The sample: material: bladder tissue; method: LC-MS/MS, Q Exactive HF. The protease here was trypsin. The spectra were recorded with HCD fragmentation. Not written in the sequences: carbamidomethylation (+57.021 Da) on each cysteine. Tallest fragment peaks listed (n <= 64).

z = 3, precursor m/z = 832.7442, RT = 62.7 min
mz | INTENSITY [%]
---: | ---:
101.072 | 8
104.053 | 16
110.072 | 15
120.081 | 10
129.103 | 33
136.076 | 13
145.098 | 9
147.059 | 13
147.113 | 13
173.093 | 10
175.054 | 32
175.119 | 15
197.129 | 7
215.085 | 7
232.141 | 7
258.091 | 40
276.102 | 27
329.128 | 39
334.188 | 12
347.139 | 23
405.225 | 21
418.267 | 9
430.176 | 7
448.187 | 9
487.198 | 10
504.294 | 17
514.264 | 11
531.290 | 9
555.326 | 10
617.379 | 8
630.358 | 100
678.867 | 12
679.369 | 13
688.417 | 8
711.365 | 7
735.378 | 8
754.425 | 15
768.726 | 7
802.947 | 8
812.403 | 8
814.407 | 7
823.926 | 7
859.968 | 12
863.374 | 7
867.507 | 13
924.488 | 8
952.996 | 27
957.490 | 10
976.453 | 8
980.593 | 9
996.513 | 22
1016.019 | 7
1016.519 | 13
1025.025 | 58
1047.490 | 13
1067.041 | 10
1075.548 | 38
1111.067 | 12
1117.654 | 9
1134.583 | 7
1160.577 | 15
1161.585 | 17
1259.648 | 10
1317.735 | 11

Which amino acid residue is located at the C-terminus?
K, that is, lysine.

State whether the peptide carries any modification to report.
Yes - carbamylation on the N-terminus.

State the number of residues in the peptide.
It contains 24 residues.

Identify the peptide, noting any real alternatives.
{"[+43.0058]-MTATGSGENSTVAEHLIAQHSAIK": "almost certain, 99%"}

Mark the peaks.
imm(Q) at 101.072; imm(M) at 104.053; imm(H) at 110.072; y_1-H2O at 129.103; int. TA-CO at 145.098; a_1 at 147.059; y_1 at 147.113; int. TA at 173.093; b_1 at 175.054; b_2-H2O at 258.091; b_2 at 276.102; b_3-H2O at 329.128; b_3 at 347.139; y_4 at 418.267; b_4-H2O at 430.176; b_4 at 448.187; b_5-H2O at 487.198; y_5 at 555.326; y_7 at 754.425; y_15²⁺ at 802.947; y_16²⁺ at 859.968; y_8 at 867.507; y_17²⁺ at 924.488; y_18²⁺ at 952.996; y_9 at 980.593; y_19²⁺ at 996.513; y_20-H2O²⁺ at 1016.019; y_20-NH3²⁺ at 1016.519; y_20²⁺ at 1025.025; y_21-NH3²⁺ at 1067.041; y_21²⁺ at 1075.548; y_22²⁺ at 1111.067; y_10 at 1117.654; y_23²⁺ at 1161.585; y_12 at 1317.735

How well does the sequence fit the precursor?
Using the theoretical m/z of 832.7431, one obtains an error of +1.3 ppm.